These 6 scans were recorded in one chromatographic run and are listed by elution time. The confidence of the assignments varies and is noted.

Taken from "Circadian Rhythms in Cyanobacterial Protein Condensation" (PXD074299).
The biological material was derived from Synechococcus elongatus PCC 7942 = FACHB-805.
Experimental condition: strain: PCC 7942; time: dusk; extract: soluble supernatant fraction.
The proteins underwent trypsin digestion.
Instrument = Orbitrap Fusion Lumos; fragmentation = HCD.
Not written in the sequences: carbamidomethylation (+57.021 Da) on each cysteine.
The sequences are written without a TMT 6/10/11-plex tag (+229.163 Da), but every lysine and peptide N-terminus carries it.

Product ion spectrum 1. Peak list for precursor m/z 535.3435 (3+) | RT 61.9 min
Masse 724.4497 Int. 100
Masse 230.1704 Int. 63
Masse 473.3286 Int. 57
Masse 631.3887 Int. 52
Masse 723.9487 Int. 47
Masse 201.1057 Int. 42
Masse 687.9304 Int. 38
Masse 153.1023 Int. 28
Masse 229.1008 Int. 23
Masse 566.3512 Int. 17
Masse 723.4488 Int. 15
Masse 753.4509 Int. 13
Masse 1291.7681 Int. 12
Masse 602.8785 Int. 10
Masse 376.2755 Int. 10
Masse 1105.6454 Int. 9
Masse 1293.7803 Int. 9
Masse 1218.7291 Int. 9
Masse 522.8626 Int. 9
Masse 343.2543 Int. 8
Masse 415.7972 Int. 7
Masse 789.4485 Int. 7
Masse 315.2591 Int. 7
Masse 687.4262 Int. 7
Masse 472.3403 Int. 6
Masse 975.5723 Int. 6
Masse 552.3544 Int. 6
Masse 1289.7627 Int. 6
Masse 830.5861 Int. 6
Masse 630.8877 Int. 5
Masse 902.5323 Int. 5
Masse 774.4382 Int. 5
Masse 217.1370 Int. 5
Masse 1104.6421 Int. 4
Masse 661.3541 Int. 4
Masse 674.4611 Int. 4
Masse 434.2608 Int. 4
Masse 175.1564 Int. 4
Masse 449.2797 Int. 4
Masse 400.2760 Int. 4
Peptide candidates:
  LGCTIKPK	99%
PTMs: only the fixed ones
Formula: C64[13C]12H133N14[15N]3O17S
Calculated monoisotopic mass: 1603.0100 Da
Bonds covered: 7 of 7
Assignments: 230.1704 -> intact tag, 315.2591 -> a1, 343.2543 -> b1, 376.2755 -> y1, 400.2760 -> b2, 415.7972 -> y3²⁺, 472.3403 -> y4²⁺, 473.3286 -> y2, 522.8626 -> y5²⁺, 566.3512 -> b6²⁺, 602.8785 -> y6²⁺, 631.3887 -> y7²⁺, 661.3541 -> b4, 774.4382 -> b5, 830.5861 -> y3

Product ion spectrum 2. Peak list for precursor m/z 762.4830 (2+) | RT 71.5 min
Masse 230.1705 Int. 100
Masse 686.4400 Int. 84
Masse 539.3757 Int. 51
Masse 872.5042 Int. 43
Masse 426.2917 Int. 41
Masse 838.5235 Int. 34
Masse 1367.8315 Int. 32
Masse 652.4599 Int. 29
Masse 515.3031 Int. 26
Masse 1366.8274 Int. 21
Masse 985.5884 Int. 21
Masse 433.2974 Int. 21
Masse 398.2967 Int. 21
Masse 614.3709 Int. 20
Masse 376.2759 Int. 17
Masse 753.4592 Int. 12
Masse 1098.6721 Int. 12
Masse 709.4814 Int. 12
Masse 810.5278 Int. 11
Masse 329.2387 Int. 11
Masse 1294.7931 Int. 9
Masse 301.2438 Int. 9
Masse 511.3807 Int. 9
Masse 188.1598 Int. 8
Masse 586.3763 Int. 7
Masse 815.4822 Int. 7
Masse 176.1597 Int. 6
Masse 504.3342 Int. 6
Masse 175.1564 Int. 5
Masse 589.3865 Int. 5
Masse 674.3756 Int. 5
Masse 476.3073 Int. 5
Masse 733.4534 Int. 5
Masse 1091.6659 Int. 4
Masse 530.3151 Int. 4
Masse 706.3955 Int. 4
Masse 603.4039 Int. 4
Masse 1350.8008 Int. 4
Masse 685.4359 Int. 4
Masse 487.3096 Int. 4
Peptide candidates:
  PVLIGEPGVGK	99%
PTMs: only the fixed ones
Formula: C65[13C]8H124N14[15N]2O18
Calculated monoisotopic mass: 1522.9489 Da
Bonds covered: 8 of 10
Assignments: 230.1705 -> intact tag, 376.2759 -> y1, 398.2967 -> a2, 426.2917 -> b2, 433.2974 -> y2, 511.3807 -> a3, 539.3757 -> b3, 589.3865 -> y4, 652.4599 -> b4, 686.4400 -> y5, 709.4814 -> b5, 810.5278 -> a6, 815.4822 -> y6, 838.5235 -> b6, 872.5042 -> y7, 985.5884 -> y8, 1091.6659 -> b9, 1098.6721 -> y9

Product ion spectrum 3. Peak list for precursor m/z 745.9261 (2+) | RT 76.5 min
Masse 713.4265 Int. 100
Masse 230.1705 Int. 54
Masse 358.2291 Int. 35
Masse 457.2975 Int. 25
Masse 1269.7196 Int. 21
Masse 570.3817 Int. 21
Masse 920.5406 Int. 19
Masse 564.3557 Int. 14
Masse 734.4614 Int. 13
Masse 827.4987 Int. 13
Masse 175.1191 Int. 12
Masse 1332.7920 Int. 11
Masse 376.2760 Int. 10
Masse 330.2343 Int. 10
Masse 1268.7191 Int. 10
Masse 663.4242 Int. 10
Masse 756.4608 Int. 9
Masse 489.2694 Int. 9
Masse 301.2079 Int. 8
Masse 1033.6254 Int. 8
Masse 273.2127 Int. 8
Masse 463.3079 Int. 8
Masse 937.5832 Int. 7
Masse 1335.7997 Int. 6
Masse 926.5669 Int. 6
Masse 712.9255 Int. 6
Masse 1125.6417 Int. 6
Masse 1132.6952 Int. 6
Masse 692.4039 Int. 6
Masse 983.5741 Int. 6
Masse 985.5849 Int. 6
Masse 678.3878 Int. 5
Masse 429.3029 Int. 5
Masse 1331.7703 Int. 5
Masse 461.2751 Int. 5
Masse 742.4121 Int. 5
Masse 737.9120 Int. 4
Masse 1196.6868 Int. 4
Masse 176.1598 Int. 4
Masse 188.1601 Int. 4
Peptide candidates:
  AGMPVGLM[Oxidation]VTLR as its M+1 isotope	80%
  something else	20%
Assignments: 175.1191 -> y1, 230.1705 -> intact tag, 273.2127 -> a1, 301.2079 -> b1, 330.2343 -> a2, 358.2291 -> b2, 461.2751 -> a3, 489.2694 -> b3, 713.4265 -> precursor-CH4SO²⁺, 742.4121 -> b6, 937.5832 -> y9-CH4SO, 983.5741 -> y9-H2O, 1125.6417 -> y11-CH4SO

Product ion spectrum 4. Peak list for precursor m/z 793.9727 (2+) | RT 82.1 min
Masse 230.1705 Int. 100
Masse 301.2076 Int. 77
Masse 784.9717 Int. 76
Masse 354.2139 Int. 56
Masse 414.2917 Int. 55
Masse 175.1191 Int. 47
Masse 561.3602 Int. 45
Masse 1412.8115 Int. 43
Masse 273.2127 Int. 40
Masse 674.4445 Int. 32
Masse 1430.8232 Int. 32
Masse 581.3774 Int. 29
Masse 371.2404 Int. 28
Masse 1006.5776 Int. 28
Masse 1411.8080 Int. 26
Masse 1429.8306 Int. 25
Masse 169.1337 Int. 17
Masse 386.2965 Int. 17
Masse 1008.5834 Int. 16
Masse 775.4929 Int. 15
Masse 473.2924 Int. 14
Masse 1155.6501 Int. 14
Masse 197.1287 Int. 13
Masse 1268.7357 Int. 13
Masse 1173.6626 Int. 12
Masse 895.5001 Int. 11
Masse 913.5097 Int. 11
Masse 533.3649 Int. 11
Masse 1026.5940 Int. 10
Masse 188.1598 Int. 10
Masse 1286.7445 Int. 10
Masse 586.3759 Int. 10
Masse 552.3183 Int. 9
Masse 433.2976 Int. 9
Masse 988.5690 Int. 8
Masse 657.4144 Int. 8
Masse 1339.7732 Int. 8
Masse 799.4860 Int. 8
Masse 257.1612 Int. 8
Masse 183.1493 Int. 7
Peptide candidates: no peptide assigned

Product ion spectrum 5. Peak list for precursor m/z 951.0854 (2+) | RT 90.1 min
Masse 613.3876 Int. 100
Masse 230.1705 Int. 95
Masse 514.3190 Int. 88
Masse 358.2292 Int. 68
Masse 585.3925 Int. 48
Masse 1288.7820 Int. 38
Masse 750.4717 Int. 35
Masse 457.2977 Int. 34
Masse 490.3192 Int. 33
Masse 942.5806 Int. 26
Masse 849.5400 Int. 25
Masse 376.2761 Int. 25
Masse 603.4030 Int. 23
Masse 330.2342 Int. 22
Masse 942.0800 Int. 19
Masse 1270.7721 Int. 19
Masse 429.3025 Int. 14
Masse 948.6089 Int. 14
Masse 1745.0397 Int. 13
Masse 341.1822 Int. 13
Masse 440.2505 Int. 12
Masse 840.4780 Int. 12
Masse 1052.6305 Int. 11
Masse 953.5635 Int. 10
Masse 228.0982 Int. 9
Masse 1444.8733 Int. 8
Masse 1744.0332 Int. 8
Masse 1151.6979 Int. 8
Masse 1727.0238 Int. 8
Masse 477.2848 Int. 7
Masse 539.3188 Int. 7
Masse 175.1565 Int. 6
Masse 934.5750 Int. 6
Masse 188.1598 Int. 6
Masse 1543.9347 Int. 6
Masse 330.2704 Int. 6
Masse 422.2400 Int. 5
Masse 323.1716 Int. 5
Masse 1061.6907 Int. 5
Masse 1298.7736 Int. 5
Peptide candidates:
  QVGVP[Oxidation]NIVVFLNK	75%
  something else	25%
Assignments: 228.0982 -> int(P[Oxidation]N), 230.1705 -> intact tag, 330.2342 -> a1, 341.1822 -> int(P[Oxidation]NI), 358.2292 -> b1, 376.2761 -> y1, 429.3025 -> a2, 440.2505 -> int(VP[Oxidation]NI), 457.2977 -> b2, 490.3192 -> y2, 514.3190 -> b3, 539.3188 -> int(P[Oxidation]NIVV), 585.3925 -> y3-H2O, 603.4030 -> y3, 613.3876 -> b4, 750.4717 -> y4, 840.4780 -> b6, 849.5400 -> y5, 942.0800 -> precursor-H2O²⁺, 942.5806 -> precursor-NH3²⁺, 948.6089 -> y6, 953.5635 -> b7, 1052.6305 -> b8, 1061.6907 -> y7, 1151.6979 -> b9, 1270.7721 -> a10, 1288.7820 -> y9, 1298.7736 -> b10, 1444.8733 -> y11, 1543.9347 -> y12

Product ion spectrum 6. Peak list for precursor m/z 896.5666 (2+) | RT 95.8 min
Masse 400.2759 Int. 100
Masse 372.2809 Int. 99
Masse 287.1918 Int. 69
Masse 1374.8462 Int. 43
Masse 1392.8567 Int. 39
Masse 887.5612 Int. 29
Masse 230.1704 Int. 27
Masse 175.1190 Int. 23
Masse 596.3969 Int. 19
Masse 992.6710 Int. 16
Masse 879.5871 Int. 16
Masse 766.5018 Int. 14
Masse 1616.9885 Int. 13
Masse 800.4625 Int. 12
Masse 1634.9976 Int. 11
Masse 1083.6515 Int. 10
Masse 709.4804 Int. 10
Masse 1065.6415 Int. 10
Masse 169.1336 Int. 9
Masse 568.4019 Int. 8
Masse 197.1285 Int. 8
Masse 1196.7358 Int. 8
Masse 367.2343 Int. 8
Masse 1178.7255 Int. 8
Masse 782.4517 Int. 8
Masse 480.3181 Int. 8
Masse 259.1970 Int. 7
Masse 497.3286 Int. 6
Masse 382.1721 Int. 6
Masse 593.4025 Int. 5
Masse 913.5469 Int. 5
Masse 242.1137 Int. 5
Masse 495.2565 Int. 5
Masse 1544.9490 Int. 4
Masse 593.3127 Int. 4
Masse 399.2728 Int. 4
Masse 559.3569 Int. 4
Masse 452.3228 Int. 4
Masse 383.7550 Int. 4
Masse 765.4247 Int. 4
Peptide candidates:
  GIPVLGLLP[Oxidation]QSALLR	70%
  something else	30%
Assignments: 169.1336 -> int(PV-CO), 175.1190 -> y1, 197.1285 -> int(PV), 230.1704 -> intact tag, 242.1137 -> int(P[Oxidation]Q), 259.1970 -> a1, 287.1918 -> b1, 367.2343 -> int(PVLG), 372.2809 -> a2, 400.2759 -> b2, 480.3181 -> int(PVLGL), 497.3286 -> b3, 559.3569 -> y5, 568.4019 -> a4, 593.4025 -> int(PVLGLL), 596.3969 -> b4, 709.4804 -> b5, 766.5018 -> b6, 782.4517 -> y7-H2O, 800.4625 -> y7, 879.5871 -> b7, 887.5612 -> precursor-H2O²⁺, 913.5469 -> y8, 992.6710 -> b8, 1065.6415 -> y10-H2O, 1083.6515 -> y10, 1178.7255 -> y11-H2O, 1196.7358 -> y11, 1392.8567 -> y13